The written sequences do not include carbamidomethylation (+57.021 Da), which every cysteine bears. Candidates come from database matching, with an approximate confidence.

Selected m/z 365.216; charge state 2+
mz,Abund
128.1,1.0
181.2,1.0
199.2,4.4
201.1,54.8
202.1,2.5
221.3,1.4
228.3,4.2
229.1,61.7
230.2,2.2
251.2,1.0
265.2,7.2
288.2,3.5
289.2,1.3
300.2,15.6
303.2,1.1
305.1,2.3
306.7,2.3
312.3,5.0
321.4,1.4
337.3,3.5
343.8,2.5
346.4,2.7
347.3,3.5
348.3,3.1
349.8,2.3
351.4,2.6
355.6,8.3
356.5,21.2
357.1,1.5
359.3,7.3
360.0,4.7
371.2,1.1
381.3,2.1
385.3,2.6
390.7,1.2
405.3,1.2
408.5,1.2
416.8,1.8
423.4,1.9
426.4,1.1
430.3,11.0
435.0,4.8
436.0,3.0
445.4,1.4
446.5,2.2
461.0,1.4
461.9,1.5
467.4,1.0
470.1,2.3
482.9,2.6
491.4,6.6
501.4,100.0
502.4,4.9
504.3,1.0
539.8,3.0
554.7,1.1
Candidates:
- DIAAALR (likely, 80%)
- something else (long shot, 20%)
Observed mass: 728.417 Da
Ion assignments: y2+ at 288.2 | y3+ at 359.3 | y4+ at 430.3 | y5+ at 501.4 | b2+ at 229.1 | b3+ at 300.2 | a2+ at 201.1 | p-H2O++ at 356.5 | y5+ isotope at 502.4

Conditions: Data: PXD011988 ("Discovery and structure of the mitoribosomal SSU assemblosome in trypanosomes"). Species sampled: Trypanosoma brucei brucei TREU927. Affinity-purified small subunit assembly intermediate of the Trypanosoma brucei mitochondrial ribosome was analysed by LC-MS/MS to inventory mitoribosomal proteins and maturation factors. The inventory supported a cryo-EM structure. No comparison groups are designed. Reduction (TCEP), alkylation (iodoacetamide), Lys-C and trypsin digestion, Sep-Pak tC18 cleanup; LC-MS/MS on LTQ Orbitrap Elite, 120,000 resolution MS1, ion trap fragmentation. Sample conditions: strain: TREU927; material: affinity-purified mitoribosomal small subunit assembly intermediate. Protease for the digest: trypsin. The mass spectrometer used for acquisition was LTQ Orbitrap Elite. Fragment masses are of low resolution, good to about 0.5 m/z.